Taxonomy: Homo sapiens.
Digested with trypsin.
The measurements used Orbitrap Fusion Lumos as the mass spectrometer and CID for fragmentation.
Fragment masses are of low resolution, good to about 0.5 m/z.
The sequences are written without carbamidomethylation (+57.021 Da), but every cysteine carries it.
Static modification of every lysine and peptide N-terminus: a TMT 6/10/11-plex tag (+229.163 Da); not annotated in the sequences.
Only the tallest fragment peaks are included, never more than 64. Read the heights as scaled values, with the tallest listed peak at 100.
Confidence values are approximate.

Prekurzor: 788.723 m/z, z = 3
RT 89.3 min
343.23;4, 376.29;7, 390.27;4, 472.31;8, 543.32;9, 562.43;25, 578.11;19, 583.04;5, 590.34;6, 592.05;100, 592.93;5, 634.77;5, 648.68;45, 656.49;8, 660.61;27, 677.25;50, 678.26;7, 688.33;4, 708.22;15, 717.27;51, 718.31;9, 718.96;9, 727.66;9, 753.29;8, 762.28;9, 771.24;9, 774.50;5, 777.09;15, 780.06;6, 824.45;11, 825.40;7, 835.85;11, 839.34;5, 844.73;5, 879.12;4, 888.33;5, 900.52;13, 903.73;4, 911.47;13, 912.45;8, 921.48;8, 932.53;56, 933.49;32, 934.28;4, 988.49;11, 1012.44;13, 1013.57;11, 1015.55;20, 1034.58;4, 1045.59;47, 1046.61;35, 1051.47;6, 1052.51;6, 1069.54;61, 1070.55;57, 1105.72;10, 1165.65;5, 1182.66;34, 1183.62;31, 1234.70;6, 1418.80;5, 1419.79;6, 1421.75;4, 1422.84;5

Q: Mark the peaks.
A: 592.05 [y(11)^2 or b(8)^2] | 1069.54 [y(10)] | 932.53 [b(6)] | 717.27 [y(13)^2] | 677.25 [y(6) or b(10)^2] | 1045.59 [b(7)] | 648.68 [b(9)^2] | 1046.61 [b(7) 13C] | 1182.66 [y(11) or b(8)] | 933.49 [b(6) 13C] | 660.61 [y(12)^2] | 911.47 [y(8)] | 1012.44 [y(9)] | 824.45 [y(7)] | 727.66 [b(11)^2] | 771.24 [b(12)^2] | 912.45 [y(8) 13C] | 825.40 [y(7) 13C] | 590.34 [y(5)] | 1052.51 [y(10)-17] | 844.73 [b(13)^2] | 774.50 [y(14)^2] | 390.27 [y(3)] | 688.33 [b(4)] | 343.23 [b(1)] | 903.73 [y(16)^2] | 879.12 [b(14)-18^2]

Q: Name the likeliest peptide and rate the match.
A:
1. ISEEEDLHLGTSFSAETNR (prob. 0.99)

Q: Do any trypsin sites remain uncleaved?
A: None present.

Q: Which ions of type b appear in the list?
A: b1, b4, b6, b7, b9, b11, b12 and b13.